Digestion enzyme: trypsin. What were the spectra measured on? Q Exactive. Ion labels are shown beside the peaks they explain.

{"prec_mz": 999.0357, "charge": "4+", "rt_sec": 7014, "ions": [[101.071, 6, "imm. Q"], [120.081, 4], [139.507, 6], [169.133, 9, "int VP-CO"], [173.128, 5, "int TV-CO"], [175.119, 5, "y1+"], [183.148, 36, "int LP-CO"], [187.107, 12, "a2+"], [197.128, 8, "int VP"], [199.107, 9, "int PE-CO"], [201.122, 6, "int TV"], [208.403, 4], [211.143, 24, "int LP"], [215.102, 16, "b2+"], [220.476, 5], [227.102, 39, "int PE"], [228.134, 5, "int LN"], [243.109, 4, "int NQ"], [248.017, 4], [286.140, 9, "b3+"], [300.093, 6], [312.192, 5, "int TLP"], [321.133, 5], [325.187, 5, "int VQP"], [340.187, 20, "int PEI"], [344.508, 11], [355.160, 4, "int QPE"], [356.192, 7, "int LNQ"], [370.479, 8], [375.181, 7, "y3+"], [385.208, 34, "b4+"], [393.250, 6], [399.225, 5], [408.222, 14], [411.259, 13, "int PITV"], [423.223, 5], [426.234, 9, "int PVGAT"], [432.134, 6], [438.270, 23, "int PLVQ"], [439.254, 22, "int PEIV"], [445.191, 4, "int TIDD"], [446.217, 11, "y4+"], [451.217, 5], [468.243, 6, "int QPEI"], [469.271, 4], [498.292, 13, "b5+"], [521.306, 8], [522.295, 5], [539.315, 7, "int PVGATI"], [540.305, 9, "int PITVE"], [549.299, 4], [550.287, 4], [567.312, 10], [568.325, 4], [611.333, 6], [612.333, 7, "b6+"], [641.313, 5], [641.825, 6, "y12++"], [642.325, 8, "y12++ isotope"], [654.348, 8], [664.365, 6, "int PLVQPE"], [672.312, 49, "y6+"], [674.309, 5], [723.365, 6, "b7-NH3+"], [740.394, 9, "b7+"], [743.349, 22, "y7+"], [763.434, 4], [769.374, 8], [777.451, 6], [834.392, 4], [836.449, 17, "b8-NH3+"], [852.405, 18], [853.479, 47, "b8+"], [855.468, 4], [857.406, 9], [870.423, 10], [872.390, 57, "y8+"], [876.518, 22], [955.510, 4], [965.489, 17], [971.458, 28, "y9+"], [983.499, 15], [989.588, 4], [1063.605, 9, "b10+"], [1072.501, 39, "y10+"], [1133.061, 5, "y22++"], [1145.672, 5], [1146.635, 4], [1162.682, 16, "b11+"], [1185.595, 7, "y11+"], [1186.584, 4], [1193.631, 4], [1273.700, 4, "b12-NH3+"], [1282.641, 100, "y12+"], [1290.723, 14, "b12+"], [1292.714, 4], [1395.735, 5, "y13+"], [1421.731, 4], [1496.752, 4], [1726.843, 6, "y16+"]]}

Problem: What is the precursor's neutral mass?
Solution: Computed: 3992.114 Da. Method: (m/z − 1.00728) × 4.

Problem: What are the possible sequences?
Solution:
#1 DVAVLNQLPLVQPEIVPVGATIDDTLPITVEAPEACPR	0.99

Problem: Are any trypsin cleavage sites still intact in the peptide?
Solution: No missed sites.

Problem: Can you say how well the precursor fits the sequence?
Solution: Theoretical m/z 999.0368; mass error -1.1 ppm.